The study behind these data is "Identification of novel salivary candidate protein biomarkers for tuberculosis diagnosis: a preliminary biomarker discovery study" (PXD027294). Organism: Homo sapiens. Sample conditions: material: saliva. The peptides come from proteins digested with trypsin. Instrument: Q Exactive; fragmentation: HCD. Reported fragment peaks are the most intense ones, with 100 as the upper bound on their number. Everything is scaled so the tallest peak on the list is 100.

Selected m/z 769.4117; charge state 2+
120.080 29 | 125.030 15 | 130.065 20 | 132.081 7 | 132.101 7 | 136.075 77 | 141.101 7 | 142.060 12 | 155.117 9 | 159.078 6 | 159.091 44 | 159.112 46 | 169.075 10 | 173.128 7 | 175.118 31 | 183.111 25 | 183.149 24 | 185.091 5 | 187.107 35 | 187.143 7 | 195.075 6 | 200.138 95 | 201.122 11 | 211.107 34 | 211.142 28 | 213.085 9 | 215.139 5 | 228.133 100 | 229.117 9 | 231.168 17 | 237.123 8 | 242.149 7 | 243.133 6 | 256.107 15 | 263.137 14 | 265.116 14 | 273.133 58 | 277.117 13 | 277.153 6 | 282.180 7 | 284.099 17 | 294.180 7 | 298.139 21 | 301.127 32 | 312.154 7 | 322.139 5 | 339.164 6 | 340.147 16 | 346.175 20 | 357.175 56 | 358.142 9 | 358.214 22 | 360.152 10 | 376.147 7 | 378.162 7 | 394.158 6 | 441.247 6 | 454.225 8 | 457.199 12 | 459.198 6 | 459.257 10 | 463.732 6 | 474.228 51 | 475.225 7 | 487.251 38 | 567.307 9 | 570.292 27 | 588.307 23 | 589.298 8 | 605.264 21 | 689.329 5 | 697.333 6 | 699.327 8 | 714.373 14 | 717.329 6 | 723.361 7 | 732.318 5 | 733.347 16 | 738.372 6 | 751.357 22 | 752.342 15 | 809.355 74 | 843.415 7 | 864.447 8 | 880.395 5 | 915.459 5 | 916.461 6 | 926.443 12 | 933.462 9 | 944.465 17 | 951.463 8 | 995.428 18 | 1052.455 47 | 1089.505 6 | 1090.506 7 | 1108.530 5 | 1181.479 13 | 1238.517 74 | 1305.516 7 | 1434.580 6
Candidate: NLEPLFETYLSVL
Confidence: high
Chemical formula: C73H112N14O22 | Mass error: +0.8 ppm | Backbone bonds with an ion: 9 of 12 | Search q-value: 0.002 | Protein match: Keratin, type II cytoskeletal 4 (KRT4, P19013) | Organism: Homo sapiens
Assigned peaks: y1+ 132.10; y2+ 231.17; b2+ 228.13; b3+ 357.18; b4+ 454.23; b5+ 567.31; b6+ 714.37; b7+ 843.42; b8+ 944.47; b2-NH3+ 211.11; b3-H2O+ 339.16; b3-NH3+ 340.15; b8-H2O+ 926.44; b9-H2O+ 1089.51; b9-NH3+ 1090.51; a2+ 200.14; int FET-H2O 360.15; int ETY-H2O 376.15; int FET 378.16; int ETY 394.16; int EPLF 487.25; int PLFETY 751.36; immonium F 120.08; immonium Y 136.08